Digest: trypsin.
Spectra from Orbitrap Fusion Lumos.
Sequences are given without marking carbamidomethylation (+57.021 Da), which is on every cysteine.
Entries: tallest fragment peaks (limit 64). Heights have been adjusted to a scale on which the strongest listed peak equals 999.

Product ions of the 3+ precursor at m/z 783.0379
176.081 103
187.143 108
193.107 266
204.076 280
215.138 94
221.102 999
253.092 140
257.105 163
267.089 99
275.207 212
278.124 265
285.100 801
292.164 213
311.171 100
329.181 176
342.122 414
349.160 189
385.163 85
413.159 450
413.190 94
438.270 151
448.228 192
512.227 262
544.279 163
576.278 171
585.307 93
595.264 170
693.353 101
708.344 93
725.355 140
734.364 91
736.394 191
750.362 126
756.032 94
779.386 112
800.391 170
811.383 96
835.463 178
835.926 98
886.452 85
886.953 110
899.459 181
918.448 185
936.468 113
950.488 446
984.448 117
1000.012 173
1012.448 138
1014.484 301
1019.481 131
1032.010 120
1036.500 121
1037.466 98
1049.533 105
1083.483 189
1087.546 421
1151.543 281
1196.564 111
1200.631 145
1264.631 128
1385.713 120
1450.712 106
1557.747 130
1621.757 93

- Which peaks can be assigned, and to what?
  y2 +KK 275.207; y3 +Y 438.270; y4 +M(+15.99) 585.307; y6 +TN 800.391; y7 +V 899.459; y8 +D 1014.484; y9 +H 1151.543; y9²⁺ 576.278; y10 +L 1264.631; y13²⁺ +GGA 725.355; y15 +GD 1621.757; y15²⁺ 811.383; y17²⁺ +TL 918.448; y20²⁺ +GAV 1032.010; b2 +M(+15.99)H 285.100; b3 +G 342.122; b4 +A 413.159; b5 +V 512.227; b11 1012.448; b12 +A 1083.483; b13 +L 1196.564; y6-CH4SO 736.394; y7-CH4SO 835.463; y8-CH4SO 950.488; y9-CH4SO 1087.546; y9-CH4SO²⁺ 544.279; y10-CH4SO 1200.631; y13-CH4SO 1385.713; y15-CH4SO²⁺ 779.386; y17-CH4SO²⁺ 886.452; y20-CH4SO²⁺ 1000.012; b2-CH4SO 221.102; b2-H2O 267.089; b3-CH4SO 278.124; b4-CH4SO 349.160; b5-CH4SO 448.228; b6-H2O 595.264; b7-H2O 708.344; b12-CH4SO 1019.481; a2 257.105; a4 385.163; a11 984.448; internal TL-CO 187.143; internal TL 215.138; internal HD 253.092; internal YK 292.164; internal GAVT 329.181; y17-CH4SO²⁺+i 886.953

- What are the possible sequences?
  M(+15.99)HGAVTLGDGGALHDVTNM(+15.99)YKK
Chance of being right: 0.99

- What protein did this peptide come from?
  Aminopeptidase (Fjoh_1152, A5FKT5), residues 109 to 130.

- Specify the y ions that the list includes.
  y2, y3, y4, y6, y7, y8, y9, y10, y13, y15, y17 and y20.